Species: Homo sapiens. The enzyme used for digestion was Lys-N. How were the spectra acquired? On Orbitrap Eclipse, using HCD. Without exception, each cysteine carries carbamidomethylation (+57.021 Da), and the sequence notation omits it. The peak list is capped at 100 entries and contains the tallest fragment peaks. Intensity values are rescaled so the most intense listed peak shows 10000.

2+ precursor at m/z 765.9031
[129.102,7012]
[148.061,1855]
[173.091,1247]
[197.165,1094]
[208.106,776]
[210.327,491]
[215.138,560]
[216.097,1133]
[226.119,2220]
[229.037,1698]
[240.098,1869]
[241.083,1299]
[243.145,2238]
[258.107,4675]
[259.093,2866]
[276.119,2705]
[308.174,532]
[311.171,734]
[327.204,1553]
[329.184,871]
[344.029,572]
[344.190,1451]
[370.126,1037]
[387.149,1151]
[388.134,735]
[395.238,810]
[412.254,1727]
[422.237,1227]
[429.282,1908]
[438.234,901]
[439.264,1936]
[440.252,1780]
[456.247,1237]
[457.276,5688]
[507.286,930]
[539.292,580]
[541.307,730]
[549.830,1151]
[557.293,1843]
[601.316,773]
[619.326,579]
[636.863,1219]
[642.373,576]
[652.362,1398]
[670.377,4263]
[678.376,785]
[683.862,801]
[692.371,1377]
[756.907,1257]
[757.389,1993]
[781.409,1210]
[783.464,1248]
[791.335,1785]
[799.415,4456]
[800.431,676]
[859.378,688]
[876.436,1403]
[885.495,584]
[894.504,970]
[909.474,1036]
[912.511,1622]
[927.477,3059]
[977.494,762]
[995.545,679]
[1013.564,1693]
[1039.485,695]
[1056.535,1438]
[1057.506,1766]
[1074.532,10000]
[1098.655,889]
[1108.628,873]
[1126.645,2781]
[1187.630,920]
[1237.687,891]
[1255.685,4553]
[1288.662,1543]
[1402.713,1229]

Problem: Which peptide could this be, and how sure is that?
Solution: KNTLPTKETIEQE (very strong, 99%)

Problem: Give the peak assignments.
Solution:
y(1)	148.061
TL internal	215.138
NT internal	216.097
b(2)-NH3	226.119
b(2)	243.145
y(2)-H2O	258.107
y(2)-NH3	259.093
y(2)	276.119
NTL-H2O internal	311.171
PTK internal	327.204
NTL internal	329.184
b(3)	344.190
y(3)-H2O	387.149
y(3)-NH3	388.134
a(4)	429.282
b(4)-H2O	439.264
b(4)-NH3	440.252
PTKE internal	456.247
b(4)	457.276
b(9)^2	507.286
PTKET internal	557.293
PTKETI internal	670.377
b(12)-NH3^2	683.862
b(12)^2	692.371
parent-H2O^2	756.907
parent-NH3^2	757.389
b(7)	783.464
y(7)	876.436
b(8)-H2O	894.504
b(8)	912.511
y(8)	977.494
b(9)-H2O	995.545
b(9)	1013.564
y(9)-H2O	1056.535
y(9)-NH3	1057.506
y(9)	1074.532
a(10)	1098.655
b(10)-H2O	1108.628
b(10)	1126.645
y(10)	1187.630
b(11)-H2O	1237.687
b(11)	1255.685
y(11)	1288.662
y(12)	1402.713